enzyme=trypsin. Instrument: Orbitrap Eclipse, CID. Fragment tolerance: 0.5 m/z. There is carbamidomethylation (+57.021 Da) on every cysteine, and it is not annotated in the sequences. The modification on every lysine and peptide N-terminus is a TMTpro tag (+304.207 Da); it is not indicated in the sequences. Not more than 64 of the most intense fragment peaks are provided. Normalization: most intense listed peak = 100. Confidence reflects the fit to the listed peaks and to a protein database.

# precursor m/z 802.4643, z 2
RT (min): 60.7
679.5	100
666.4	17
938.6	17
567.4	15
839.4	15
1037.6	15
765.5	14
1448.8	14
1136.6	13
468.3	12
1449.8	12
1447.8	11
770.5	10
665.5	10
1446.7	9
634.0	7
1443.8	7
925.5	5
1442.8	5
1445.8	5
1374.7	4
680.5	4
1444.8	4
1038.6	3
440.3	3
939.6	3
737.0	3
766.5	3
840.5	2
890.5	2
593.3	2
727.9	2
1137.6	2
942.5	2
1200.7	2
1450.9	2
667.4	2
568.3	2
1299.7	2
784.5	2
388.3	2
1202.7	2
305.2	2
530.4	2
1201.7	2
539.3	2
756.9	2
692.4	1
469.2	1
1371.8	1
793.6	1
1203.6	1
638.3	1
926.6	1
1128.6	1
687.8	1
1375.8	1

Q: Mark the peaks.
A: 679.5 y3 | 839.4 y4 | 938.6 y5 | 1037.6 y6 | 1136.6 y7 | 468.3 b1 | 567.4 b2 | 666.4 b3 | 765.5 b4 | 925.5 b5 | 727.9 b7^2 | 440.3 a1 | 539.3 a2 | 469.2 b1 13C | 568.3 b2 13C | 667.4 b3 13C | 680.5 y3 13C | 766.5 b4 13C | 840.5 y4 13C | 926.6 b5 13C | 939.6 y5 13C | 1038.6 y6 13C | 1137.6 y7 13C

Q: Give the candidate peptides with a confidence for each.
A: YVVVCKPM (98%)

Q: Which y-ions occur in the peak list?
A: y3, y4, y5, y6 and y7.

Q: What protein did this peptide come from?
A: Rhodopsin (RHO, P08100), residues 136 to 143.